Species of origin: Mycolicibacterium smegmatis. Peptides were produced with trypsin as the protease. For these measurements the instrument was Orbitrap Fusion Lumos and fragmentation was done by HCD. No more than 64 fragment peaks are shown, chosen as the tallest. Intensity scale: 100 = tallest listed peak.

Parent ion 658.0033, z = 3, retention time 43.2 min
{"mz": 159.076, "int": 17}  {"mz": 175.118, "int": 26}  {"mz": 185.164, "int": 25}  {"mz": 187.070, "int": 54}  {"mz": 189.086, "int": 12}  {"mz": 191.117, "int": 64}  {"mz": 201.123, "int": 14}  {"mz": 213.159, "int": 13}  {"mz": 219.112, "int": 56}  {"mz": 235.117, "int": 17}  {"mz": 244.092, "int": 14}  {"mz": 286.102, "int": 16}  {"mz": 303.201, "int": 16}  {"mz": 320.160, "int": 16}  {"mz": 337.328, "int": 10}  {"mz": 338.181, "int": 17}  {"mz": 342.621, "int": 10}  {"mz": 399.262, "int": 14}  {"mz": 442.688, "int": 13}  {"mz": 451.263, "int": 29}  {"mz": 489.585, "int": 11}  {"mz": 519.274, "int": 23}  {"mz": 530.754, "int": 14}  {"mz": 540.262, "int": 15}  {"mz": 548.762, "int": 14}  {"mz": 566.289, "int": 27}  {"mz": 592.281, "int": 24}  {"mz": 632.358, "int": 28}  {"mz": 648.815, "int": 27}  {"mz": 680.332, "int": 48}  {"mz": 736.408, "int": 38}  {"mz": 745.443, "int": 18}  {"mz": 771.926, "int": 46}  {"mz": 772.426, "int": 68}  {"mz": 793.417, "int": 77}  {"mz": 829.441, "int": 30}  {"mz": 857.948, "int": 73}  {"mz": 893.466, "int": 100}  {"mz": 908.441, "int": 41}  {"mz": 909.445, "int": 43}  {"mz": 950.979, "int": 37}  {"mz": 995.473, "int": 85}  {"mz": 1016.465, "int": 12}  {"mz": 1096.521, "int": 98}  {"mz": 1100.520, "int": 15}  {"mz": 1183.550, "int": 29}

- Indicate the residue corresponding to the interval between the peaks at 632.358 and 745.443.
  Measured gap 113.085 versus residue mass 113.084: a match to leucine or isoleucine (L/I).

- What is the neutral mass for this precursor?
  Neutral mass = 3 × (m/z − 1.00728) = 1970.988 Da.

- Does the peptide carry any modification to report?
  None to report.

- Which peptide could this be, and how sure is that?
  ADAGDANERVDLLISEGVK
Chance of being right: 99%
Close rivals: none

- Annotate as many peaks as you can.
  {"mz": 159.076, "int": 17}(a2)  {"mz": 175.118, "int": 26}(?)  {"mz": 185.164, "int": 25}(?)  {"mz": 187.070, "int": 54}(b2)  {"mz": 189.086, "int": 12}(?)  {"mz": 191.117, "int": 64}(?)  {"mz": 201.123, "int": 14}(?)  {"mz": 213.159, "int": 13}(?)  {"mz": 219.112, "int": 56}(?)  {"mz": 235.117, "int": 17}(?)  {"mz": 244.092, "int": 14}(int. DAG)  {"mz": 286.102, "int": 16}(?)  {"mz": 303.201, "int": 16}(y3)  {"mz": 320.160, "int": 16}(?)  {"mz": 337.328, "int": 10}(?)  {"mz": 338.181, "int": 17}(?)  {"mz": 342.621, "int": 10}(?)  {"mz": 399.262, "int": 14}(?)  {"mz": 442.688, "int": 13}(?)  {"mz": 451.263, "int": 29}(?)  {"mz": 489.585, "int": 11}(?)  {"mz": 519.274, "int": 23}(y5)  {"mz": 530.754, "int": 14}(?)  {"mz": 540.262, "int": 15}(?)  {"mz": 548.762, "int": 14}(?)  {"mz": 566.289, "int": 27}(?)  {"mz": 592.281, "int": 24}(?)  {"mz": 632.358, "int": 28}(y6)  {"mz": 648.815, "int": 27}(?)  {"mz": 680.332, "int": 48}(?)  {"mz": 736.408, "int": 38}(y13^2)  {"mz": 745.443, "int": 18}(y7)  {"mz": 771.926, "int": 46}(y14^2)  {"mz": 772.426, "int": 68}(y14^2 iso1)  {"mz": 793.417, "int": 77}(?)  {"mz": 829.441, "int": 30}(y15^2)  {"mz": 857.948, "int": 73}(y16^2)  {"mz": 893.466, "int": 100}(y17^2)  {"mz": 908.441, "int": 41}(?)  {"mz": 909.445, "int": 43}(?)  {"mz": 950.979, "int": 37}(y18^2)  {"mz": 995.473, "int": 85}(?)  {"mz": 1016.465, "int": 12}(?)  {"mz": 1096.521, "int": 98}(?)  {"mz": 1100.520, "int": 15}(?)  {"mz": 1183.550, "int": 29}(?)
Further peaks fit a co-eluting peptide: FATSDLNDLYR, 2+, precursor 657.82. Ions: y1 175.118, b2 219.112, b3 320.160, y2 338.181, y3 451.263, y4 566.289, y5 680.332, y6 793.417, y7 908.441, y8 995.473, y9 1096.521